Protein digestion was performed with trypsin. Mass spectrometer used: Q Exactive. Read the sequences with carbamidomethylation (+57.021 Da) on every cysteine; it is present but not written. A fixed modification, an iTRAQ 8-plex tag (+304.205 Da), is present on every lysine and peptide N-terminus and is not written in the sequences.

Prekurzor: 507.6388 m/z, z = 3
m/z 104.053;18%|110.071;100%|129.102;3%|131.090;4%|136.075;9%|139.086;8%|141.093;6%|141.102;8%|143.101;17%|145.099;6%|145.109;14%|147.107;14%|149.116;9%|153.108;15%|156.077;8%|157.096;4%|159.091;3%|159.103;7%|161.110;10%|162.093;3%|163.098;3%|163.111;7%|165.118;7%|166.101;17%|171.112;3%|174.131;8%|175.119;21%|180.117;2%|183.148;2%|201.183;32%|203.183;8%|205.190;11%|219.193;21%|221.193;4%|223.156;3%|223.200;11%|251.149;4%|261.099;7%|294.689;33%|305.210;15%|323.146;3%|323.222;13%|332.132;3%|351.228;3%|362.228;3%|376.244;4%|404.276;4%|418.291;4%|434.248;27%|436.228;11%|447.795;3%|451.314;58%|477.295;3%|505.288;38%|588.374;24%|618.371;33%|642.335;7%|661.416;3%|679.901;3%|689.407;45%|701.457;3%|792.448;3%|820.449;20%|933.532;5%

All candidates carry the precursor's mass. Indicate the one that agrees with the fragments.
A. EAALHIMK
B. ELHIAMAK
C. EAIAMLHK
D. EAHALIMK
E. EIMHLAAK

EAIAMLHK, choice C. Matched ions (b and y): 4 for A, 2 for B, 11 for C, 3 for D and 2 for E.

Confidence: 99%
Annotation: 104.05: Imm-M; 110.07: Imm-H; 251.15: int(LH); 294.69: y2++; 305.21: tag ion; 351.23: y3++; 434.25: b1+; 451.31: y1+; 477.30: a2+; 505.29: b2+; 588.37: y2+; 618.37: b3+; 661.42: a4+; 689.41: b4+; 701.46: y3+; 792.45: a5+; 820.45: b5+; 933.53: b6+